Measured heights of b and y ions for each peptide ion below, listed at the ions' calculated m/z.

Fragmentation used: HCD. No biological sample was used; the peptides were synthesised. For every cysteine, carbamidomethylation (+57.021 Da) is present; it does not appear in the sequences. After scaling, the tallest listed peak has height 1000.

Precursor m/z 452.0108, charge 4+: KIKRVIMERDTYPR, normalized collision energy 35
- pico m/z 175.119, int. 113 (y1+)
- pico m/z 272.172, int. 47 (y2+)
- pico m/z 404.209, int. 41 (y6++)
- pico m/z 435.235, int. 21 (y3+)
- pico m/z 479.254, int. 18 (y11+++)
- pico m/z 521.952, int. 336 (y12+++)
- pico m/z 534.251, int. 55 (y8++)
- pico m/z 536.283, int. 75 (y4+)
- pico m/z 559.647, int. 1000 (y13+++)
- pico m/z 590.793, int. 18 (y9++)
- pico m/z 640.327, int. 53 (y10++)
- pico m/z 651.310, int. 10 (y5+)

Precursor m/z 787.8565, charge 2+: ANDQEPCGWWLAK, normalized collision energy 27
- pico m/z 147.113, int. 63 (y1+)
- pico m/z 186.087, int. 99 (b2+)
- pico m/z 218.150, int. 123 (y2+)
- pico m/z 301.114, int. 116 (b3+)
- pico m/z 331.234, int. 83 (y3+)
- pico m/z 429.173, int. 93 (b4+)
- pico m/z 460.726, int. 1 (y7++)
- pico m/z 509.252, int. 103 (y8++)
- pico m/z 517.313, int. 132 (y4+)
- pico m/z 558.215, int. 225 (b5+)
- pico m/z 573.774, int. 3 (y9++)
- pico m/z 637.803, int. 14 (y10++)
- pico m/z 655.268, int. 4 (b6+)
- pico m/z 695.316, int. 8 (y11++)
- pico m/z 703.393, int. 21 (y5+)
- pico m/z 752.338, int. 4 (y12++)
- pico m/z 760.414, int. 70 (y6+)
- pico m/z 815.299, int. 8 (b7+)
- pico m/z 920.445, int. 37 (y7+)
- pico m/z 1017.497, int. 1000 (y8+)
- pico m/z 1058.400, int. 20 (b9+)
- pico m/z 1146.540, int. 141 (y9+)
- pico m/z 1244.479, int. 13 (b10+)
- pico m/z 1274.599, int. 27 (y10+)
- pico m/z 1357.563, int. 11 (b11+)
- pico m/z 1389.626, int. 39 (y11+)
- pico m/z 1428.600, int. 5 (b12+)

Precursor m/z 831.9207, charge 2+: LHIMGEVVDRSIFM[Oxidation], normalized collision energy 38
- pico m/z 251.150, int. 1000 (b2+)
- pico m/z 313.122, int. 30 (y2+)
- pico m/z 364.234, int. 337 (b3+)
- pico m/z 669.339, int. 27 (y5+)
- pico m/z 681.339, int. 16 (b6+)
- pico m/z 883.434, int. 26 (y7+)
- pico m/z 982.503, int. 26 (y8+)
- pico m/z 1111.545, int. 10 (y9+)
- pico m/z 1168.567, int. 39 (y10+)
- pico m/z 1299.607, int. 58 (y11+)
- pico m/z 1412.691, int. 36 (y12+)

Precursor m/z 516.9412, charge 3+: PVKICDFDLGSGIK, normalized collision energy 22
- pico m/z 147.113, int. 202 (y1+)
- pico m/z 197.128, int. 142 (b2+)
- pico m/z 287.682, int. 97 (y6++)
- pico m/z 299.673, int. 65 (b5++)
- pico m/z 345.195, int. 25 (y7++)
- pico m/z 357.186, int. 289 (b6++)
- pico m/z 404.250, int. 59 (y4+)
- pico m/z 418.729, int. 95 (y8++)
- pico m/z 430.720, int. 450 (b7++)
- pico m/z 461.272, int. 617 (y5+)
- pico m/z 488.234, int. 1000 (b8++)
- pico m/z 544.776, int. 247 (b9++)
- pico m/z 556.258, int. 54 (y10++)
- pico m/z 574.356, int. 494 (y6+)
- pico m/z 645.313, int. 89 (b12++)
- pico m/z 676.848, int. 586 (y12++)
- pico m/z 689.383, int. 746 (y7+)
- pico m/z 701.855, int. 37 (b13++)
- pico m/z 726.382, int. 444 (y13++)
- pico m/z 836.451, int. 131 (y8+)
- pico m/z 951.478, int. 45 (y9+)
- pico m/z 975.460, int. 105 (b8+)

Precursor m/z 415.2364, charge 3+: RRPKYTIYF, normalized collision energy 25
- pico m/z 166.086, int. 357 (y1+)
- pico m/z 269.682, int. 1 (b4++)
- pico m/z 313.210, int. 4 (b2+)
- pico m/z 329.150, int. 118 (y2+)
- pico m/z 351.214, int. 211 (b5++)
- pico m/z 401.738, int. 58 (b6++)
- pico m/z 458.280, int. 603 (b7++)
- pico m/z 466.250, int. 4 (y7++)
- pico m/z 539.811, int. 1000 (b8++)
- pico m/z 802.468, int. 1 (b6+)
- pico m/z 915.552, int. 4 (b7+)

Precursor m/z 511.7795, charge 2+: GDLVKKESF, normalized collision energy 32
- pico m/z 166.086, int. 333 (y1+)
- pico m/z 173.056, int. 121 (b2+)
- pico m/z 253.118, int. 279 (y2+)
- pico m/z 286.140, int. 677 (b3+)
- pico m/z 319.679, int. 20 (y5++)
- pico m/z 369.213, int. 128 (y6++)
- pico m/z 382.161, int. 17 (y3+)
- pico m/z 385.208, int. 111 (b4+)
- pico m/z 385.724, int. 46 (b7++)
- pico m/z 425.755, int. 695 (y7++)
- pico m/z 429.240, int. 155 (b8++)
- pico m/z 483.269, int. 202 (y8++)
- pico m/z 510.256, int. 389 (y4+)
- pico m/z 513.303, int. 13 (b5+)
- pico m/z 638.351, int. 1000 (y5+)
- pico m/z 641.398, int. 65 (b6+)
- pico m/z 737.419, int. 579 (y6+)
- pico m/z 770.441, int. 179 (b7+)
- pico m/z 850.503, int. 98 (y7+)
- pico m/z 857.473, int. 79 (b8+)

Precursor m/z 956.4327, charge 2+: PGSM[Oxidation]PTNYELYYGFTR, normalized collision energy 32
- pico m/z 155.081, int. 219 (b2+)
- pico m/z 175.119, int. 266 (y1+)
- pico m/z 242.114, int. 334 (b3+)
- pico m/z 389.149, int. 569 (b4+)
- pico m/z 480.257, int. 179 (y4+)
- pico m/z 643.320, int. 215 (y5+)
- pico m/z 806.383, int. 256 (y6+)
- pico m/z 919.467, int. 284 (y7+)
- pico m/z 1048.510, int. 371 (y8+)
- pico m/z 1211.573, int. 325 (y9+)
- pico m/z 1325.616, int. 187 (y10+)
- pico m/z 1426.664, int. 131 (y11+)
- pico m/z 1523.717, int. 1000 (y12+)